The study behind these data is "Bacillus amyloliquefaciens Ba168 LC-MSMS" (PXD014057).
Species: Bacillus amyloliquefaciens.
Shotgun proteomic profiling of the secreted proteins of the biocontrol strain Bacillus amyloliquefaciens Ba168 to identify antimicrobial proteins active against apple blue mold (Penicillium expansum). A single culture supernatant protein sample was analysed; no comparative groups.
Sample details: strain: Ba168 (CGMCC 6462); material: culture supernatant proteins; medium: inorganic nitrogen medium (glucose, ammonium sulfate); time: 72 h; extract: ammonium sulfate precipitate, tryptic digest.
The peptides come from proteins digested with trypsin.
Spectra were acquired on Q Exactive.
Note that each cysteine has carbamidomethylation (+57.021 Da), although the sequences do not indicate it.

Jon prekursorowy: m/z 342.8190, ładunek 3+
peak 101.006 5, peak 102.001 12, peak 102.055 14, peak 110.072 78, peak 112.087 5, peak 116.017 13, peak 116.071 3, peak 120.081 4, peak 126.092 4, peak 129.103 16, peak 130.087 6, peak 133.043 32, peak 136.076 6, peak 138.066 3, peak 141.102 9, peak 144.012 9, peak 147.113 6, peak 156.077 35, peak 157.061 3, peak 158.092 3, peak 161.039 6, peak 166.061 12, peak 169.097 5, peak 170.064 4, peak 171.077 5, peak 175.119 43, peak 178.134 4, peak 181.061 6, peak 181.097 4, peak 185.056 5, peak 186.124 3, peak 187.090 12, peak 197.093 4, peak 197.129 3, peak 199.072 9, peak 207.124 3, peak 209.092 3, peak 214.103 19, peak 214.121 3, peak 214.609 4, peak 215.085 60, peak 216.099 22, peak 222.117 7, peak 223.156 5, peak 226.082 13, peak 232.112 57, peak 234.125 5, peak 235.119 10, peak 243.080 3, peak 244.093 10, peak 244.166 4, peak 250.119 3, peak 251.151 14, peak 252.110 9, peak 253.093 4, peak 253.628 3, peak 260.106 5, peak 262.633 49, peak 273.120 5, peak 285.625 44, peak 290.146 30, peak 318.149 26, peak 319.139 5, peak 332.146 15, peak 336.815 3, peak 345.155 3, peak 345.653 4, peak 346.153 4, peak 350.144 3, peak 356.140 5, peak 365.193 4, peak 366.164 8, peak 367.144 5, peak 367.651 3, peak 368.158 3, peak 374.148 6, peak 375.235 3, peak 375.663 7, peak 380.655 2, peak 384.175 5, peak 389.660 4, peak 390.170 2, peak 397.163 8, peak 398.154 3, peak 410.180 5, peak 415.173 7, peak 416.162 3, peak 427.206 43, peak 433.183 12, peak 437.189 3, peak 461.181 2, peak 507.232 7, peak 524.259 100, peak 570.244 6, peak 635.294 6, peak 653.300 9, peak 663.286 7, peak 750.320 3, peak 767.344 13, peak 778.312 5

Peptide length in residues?
Number of residues: 8.

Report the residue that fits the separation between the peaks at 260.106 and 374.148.
The gap comes to 114.042. The residue that fits is asparagine (N), residue mass 114.043.

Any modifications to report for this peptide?
Nope.

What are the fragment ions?
175.12 (y1+), 290.15 (y2+), 427.21 (y3+), 214.10 (y3++), 524.26 (y4+), 262.63 (y4++), 653.30 (y5+), 767.34 (y6+), 384.18 (y6++), 260.11 (b2+), 374.15 (b3+), 158.09 (y1-NH3+), 273.12 (y2-NH3+), 410.18 (y3-NH3+), 507.23 (y4-NH3+), 253.63 (y4-H2O++), 635.29 (y5-H2O+), 318.15 (y5-H2O++), 750.32 (y6-NH3+), 375.66 (y6-NH3++), 356.14 (b3-H2O+), 133.04 (a1+), 232.11 (a2+), 346.15 (a3+), 336.82 (prec-H2O+++), 207.12 (PH-CO internal), 216.10 (NE-CO internal), 226.08 (NE-H2O internal), 235.12 (PH internal), 244.09 (NE internal), 253.09 (HD internal), 350.14 (PHD internal), 102.06 (imm. E), 110.07 (imm. H), 112.09 (imm. R-NH3)

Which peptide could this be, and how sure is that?
CVNEPHDR, 99%

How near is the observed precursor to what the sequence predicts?
The m/z calculates to 342.8189, so the error is +0.3 ppm.

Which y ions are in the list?
y1, y2, y3, y4, y5 and y6.

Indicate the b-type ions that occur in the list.
b2 and b3.